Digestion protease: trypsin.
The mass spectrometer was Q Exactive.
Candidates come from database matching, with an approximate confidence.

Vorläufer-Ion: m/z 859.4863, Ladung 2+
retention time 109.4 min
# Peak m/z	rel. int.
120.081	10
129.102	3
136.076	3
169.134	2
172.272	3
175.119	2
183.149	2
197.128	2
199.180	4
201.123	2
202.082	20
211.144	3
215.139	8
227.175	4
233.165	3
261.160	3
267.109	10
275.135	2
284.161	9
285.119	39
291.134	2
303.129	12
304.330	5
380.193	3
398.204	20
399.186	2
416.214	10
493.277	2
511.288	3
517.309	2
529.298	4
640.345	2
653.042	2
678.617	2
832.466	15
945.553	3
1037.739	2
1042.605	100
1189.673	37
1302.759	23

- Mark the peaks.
  120.081 -> Imm-F; 169.134 -> PV-CO internal; 175.119 -> y1; 183.149 -> PL-CO internal; 197.128 -> PV internal; 199.180 -> IL-CO internal; 201.123 -> LS internal; 202.082 -> b2; 211.144 -> PL internal; 215.139 -> TI internal; 227.175 -> IL internal; 233.165 -> LF-CO internal; 261.160 -> LF internal; 275.135 -> a3; 285.119 -> b3-H2O; 303.129 -> b3; 398.204 -> b4-H2O; 399.186 -> b4-NH3; 416.214 -> b4; 511.288 -> b5-H2O; 529.298 -> b5; 832.466 -> y7; 945.553 -> y8; 1042.605 -> y9; 1189.673 -> y10; 1302.759 -> y11

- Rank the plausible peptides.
  NSTILFPLPVNFLSR
Confidence: 0.99

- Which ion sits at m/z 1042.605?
  m/z 1042.605 is due to y9, that is, the last 9 residues (PLPVNFLSR), charge 1+.

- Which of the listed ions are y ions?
  y1, y7, y8, y9, y10 and y11.

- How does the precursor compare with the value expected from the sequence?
  Calculated m/z: 859.4854; error: +1.0 ppm.

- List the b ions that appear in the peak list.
  b2, b3, b4 and b5.